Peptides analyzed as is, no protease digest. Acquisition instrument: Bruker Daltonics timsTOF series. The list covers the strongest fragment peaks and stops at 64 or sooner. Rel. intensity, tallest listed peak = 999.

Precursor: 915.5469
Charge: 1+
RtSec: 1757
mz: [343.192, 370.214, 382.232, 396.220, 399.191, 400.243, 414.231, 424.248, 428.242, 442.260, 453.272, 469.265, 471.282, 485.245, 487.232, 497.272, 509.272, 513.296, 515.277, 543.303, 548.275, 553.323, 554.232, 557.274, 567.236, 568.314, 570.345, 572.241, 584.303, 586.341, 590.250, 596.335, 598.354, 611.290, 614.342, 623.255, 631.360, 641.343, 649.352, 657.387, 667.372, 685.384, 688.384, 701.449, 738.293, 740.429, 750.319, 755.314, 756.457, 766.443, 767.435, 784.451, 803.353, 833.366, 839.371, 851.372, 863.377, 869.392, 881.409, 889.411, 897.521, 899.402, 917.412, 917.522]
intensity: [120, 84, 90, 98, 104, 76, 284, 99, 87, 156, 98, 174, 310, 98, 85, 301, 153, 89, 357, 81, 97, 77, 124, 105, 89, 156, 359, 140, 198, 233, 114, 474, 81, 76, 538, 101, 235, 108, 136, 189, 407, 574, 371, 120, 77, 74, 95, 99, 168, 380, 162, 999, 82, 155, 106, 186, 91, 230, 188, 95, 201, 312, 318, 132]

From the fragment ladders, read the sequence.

The 1+ precursor at m/z 915.5469 corresponds to a neutral mass of 914.540 Da.

b fragments, read from the N-terminus, starting with one proton (1.007):
b? 343.192: +342.185 = tentatively R + W, order unknown
b? 414.231: +71.039 = A
b? 515.277: +101.046 = T
b? 614.342: +99.065 = V
b? 685.384: +71.042 = A
b? 784.451: +99.067 = V
MH+ minus water minus the last b ion: 113.09 = L/I

Reading, N- to C-terminus: [342.185 Da]ATVAVL (unresolved stretches are given as masses). L is written for L/I.

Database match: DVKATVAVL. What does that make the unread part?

Gap 342.185 -> DVK (342.190)
Whole peptide: calculated 914.544 Da, measured 914.540.

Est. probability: 99%
What each peak is:
343.192  b3
396.220  b4-H2O
414.231  b4
497.272  b5-H2O
515.277  b5
596.335  b6-H2O
614.342  b6
657.387  a7
667.372  b7-H2O
685.384  b7
701.449  y7
756.457  a8
766.443  b8-H2O
767.435  b8-NH3
784.451  b8
897.521  p-H2O